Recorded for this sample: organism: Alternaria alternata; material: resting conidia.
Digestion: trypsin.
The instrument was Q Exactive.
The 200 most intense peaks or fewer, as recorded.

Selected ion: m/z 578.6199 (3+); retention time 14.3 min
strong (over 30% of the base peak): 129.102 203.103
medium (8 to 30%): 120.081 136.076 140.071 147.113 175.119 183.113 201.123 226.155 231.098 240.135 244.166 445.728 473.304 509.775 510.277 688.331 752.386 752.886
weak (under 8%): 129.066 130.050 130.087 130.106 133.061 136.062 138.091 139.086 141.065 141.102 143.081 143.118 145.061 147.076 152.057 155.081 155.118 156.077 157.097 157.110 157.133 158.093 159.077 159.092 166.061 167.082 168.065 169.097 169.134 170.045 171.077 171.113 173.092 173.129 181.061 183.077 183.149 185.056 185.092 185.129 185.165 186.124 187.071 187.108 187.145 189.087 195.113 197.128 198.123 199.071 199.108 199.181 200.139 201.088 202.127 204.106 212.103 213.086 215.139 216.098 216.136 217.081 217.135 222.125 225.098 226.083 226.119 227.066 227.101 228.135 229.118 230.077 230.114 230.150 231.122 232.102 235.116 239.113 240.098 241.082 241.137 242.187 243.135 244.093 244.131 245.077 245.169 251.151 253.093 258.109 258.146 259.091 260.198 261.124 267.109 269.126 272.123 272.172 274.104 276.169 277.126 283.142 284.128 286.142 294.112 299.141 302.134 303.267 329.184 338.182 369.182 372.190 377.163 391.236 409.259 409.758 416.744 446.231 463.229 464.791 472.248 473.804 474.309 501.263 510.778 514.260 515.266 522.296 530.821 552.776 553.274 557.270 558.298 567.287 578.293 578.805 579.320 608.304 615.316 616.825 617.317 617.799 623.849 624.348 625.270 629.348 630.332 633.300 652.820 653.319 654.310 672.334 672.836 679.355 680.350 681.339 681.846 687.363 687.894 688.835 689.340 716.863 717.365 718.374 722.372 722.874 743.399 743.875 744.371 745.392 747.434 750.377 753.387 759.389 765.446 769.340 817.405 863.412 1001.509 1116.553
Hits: {"TEAAEVDGEERRPFK": "secure"}
Molecular formula: C73H116N22O27
Precursor error: -0.1 ppm
Cleavages seen: 9 of 14
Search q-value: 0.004
Source protein: 60S ribosomal protein (AA0117_g7267, A0A177DFZ5)
Observed mass: 1732.838 Da
Cleavage: one end was not made by the enzyme
Labelled peaks: 129.102: y1-H2O+, 203.103: a2+, 231.098: b2+, 752.386: y13++, 509.775: y8++, 752.886: y13++ M+1, 120.081: imm F, 147.113: y1+, 510.277: y8++ M+1, 130.087: y1-NH3+, 716.863: y12++, 130.106: y1-H2O+ M+1, 272.123: internal EAA, 616.825: y10++, 753.387: y13++ M+2, 501.263: y8-NH3++, 213.086: b2-H2O+, 717.365: y12++ M+1, 743.875: y13-NH3++, 744.371: y13-NH3++ M+1, 302.134: b3+, 681.339: y11++, 567.287: y9++, 1001.509: y8-NH3+, 681.846: y11++ M+1, 510.778: y8++ M+2, 672.334: y11-H2O++, 416.744: y6++, 204.106: a2+ M+1, 672.836: y11-H2O++ M+1, 1116.553: y9-NH3+, 608.304: y10-NH3++, 276.169: y2-H2O+, 232.102: b2+ M+1, 391.236: y3+